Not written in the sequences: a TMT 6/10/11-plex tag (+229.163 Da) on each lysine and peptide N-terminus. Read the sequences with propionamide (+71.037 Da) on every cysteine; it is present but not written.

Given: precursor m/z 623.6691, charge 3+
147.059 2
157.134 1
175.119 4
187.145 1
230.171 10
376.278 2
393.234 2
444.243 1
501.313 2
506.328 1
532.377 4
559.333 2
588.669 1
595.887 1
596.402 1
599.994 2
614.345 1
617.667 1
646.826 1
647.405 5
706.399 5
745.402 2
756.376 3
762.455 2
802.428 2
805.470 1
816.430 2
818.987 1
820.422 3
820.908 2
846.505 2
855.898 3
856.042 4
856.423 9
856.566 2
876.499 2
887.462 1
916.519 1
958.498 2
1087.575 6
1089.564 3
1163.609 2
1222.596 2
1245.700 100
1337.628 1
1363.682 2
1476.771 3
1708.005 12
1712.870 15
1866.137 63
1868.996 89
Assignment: YLAEVACGDDRK
Est. probability: 90%
PTMs: only the fixed ones
Elemental formula: C75[13C]8H135N19[15N]2O25S
Bonds covered: 9 of 11
Residues the ladder does not order: C7-D9
Peaks accounted for:
- cleaved tag, 230.171
- y1, 376.278
- b1, 393.234
- y2, 532.377
- precursor-H2O^3, 617.667
- y9^2, 646.826
- y3, 647.405
- b4, 706.399
- y4-NH3, 745.402
- y5-NH3, 802.428
- b5, 805.470
- b6, 876.499
- b8-H2O, 1089.564
- y8, 1163.609
- b9, 1222.596
- b10, 1337.628
- y10, 1363.682
- y11, 1476.771
- precursor, 1868.996

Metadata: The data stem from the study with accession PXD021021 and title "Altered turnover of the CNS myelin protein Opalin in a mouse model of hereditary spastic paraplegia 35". Organism of origin: Mus musculus. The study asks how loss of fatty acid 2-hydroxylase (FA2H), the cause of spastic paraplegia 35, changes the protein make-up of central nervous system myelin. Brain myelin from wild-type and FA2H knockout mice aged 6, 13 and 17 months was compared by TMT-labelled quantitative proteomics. Experimental condition: material: brain myelin; mixed conditions: wild type and FA2H knockout at 6, 13 and 17 months. Proteolytic enzyme: trypsin. The spectra were recorded on LTQ Orbitrap Velos. The software merged each recognised isotope cluster into one peak at charge 1.